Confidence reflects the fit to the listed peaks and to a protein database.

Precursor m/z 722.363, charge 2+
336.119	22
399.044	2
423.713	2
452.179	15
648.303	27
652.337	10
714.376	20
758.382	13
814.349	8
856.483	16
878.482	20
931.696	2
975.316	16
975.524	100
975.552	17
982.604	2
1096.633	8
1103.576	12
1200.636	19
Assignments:
y8 878.482
y9 +P 975.524
y10 +Q 1103.576
y11 +P 1200.636
b4-NH3 452.179
Assignment: ENPQPAN(deam)SFLLGR, likely

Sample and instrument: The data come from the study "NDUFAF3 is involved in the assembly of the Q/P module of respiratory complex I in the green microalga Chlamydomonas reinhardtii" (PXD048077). Sample from Chlamydomonas reinhardtii. Experimental condition: material: purified mitochondria; extract: immunoprecipitation eluate. Enzymatic digestion was performed using trypsin. Which instrument? Q Exactive.